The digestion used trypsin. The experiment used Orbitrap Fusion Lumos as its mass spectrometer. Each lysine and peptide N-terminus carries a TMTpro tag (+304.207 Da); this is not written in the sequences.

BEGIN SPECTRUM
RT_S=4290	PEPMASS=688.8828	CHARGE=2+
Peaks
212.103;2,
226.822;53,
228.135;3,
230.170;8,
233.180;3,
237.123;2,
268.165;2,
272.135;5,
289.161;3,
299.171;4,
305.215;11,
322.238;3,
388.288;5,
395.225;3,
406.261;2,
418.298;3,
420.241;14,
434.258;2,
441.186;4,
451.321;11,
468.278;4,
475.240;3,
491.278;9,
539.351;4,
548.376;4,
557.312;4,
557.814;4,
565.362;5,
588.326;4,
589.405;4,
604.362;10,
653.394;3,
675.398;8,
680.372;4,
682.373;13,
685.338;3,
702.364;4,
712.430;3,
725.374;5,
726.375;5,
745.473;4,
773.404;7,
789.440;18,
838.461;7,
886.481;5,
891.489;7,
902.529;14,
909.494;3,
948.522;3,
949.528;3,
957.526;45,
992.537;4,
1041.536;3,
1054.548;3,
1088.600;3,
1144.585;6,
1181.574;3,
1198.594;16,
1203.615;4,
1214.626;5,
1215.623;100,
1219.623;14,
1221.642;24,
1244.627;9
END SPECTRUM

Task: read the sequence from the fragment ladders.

Precursor record: m/z 688.8828 | charge 2+ | neutral mass 1375.751 Da.

The y ions, taken from the C-terminus, build up from water plus a proton (19.018):
y2 289.161: +270.143 = maybe N + R; order not shown
y3 475.240: +186.079 = W
y4 588.326: +113.086 = L/I
y5 702.364: +114.038 = N
y6 773.404: +71.040 = A
y7 886.481: +113.077 = L/I
y8 957.526: +71.045 = A
How far from the last y ion to MH+? 419.23 = D with the terminal +304.21

We read the b series from the N-terminus, starting from a proton (1.007):
b1 420.241: +419.234 = D with the terminal +304.21
b2 491.278: +71.037 = A
b3 604.362: +113.084 = L/I
b4 675.398: +71.036 = A
b5 789.440: +114.042 = N
b6 902.529: +113.089 = L/I
b7 1088.600: +186.071 = W
Beyond the last b ion, up to the whole peptide (MH+, less water): 270.15 = maybe N + R; order not shown

Partial sequence: DALANLW[gap 270.143]. Read L as L or I.

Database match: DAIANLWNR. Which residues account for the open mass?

270.143 = NR (calculated 270.144)
The peptide's calculated mass is 1375.753 Da.

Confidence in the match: 0.99
Assignments: 957.526 y8; 789.440 b5; 902.529 b6; 420.241 b1; 305.215 whole tag; 604.362 b3; 491.278 b2; 675.398 b4; 773.404 y6; 886.481 y7; 272.135 y2-NH3; 588.326 y4; 299.171 internal IAN; 680.372 parent-NH3 2+; 702.364 y5; 289.161 y2; 475.240 y3; 685.338 y5-NH3; 1088.600 b7